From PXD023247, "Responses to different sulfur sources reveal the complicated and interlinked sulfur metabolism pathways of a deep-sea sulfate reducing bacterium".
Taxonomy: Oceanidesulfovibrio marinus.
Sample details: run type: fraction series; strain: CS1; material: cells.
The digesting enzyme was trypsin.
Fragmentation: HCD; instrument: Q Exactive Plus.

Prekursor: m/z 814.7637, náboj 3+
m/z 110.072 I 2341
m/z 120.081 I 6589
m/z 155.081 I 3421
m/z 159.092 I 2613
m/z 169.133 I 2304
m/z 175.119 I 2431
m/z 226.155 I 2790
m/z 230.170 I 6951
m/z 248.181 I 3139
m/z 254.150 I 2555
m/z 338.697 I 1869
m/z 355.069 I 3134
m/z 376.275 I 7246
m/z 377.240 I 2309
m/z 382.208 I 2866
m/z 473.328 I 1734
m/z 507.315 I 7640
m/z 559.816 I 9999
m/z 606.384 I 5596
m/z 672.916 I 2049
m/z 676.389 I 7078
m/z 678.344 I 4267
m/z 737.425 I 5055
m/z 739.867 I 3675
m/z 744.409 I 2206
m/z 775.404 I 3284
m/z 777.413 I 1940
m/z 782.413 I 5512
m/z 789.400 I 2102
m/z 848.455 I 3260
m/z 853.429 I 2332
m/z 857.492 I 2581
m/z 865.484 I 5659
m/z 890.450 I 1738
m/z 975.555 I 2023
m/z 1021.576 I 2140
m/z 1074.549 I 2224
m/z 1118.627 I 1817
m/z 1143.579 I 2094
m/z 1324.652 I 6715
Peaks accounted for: 376.275 = y1, 507.315 = y2, 606.384 = y3, 737.425 = y4, 865.484 = y5, 1021.576 = y7, 1118.627 = y8, 559.816 = y8++, 377.240 = b1, 678.344 = b3, 777.413 = b4, 848.455 = b5, 1324.652 = b9, 739.867 = b11++, 789.400 = b12++, 853.429 = b13++, 155.081 = int(PG), 254.150 = int(PGV), 382.208 = int(PGVQ), 110.072 = imm H, 120.081 = imm F, 159.092 = imm W, 230.170 = cleaved tag
Candidate: [TMT6plex]-FWDVALED[Dehydrated]HPGVQMVMK[TMT6plex]
ID confidence: low, 55%
Runners-up: [TMT6plex]-FWDVALE[Dehydrated]DHPGVQMVMK[TMT6plex], very low, 30%; none of these, very low, 15%
The site of the modification is ambiguous.
Source protein: sulfate adenylyltransferase (sat, A0A6P1ZKR7)
Measured neutral mass: 2441.269 Da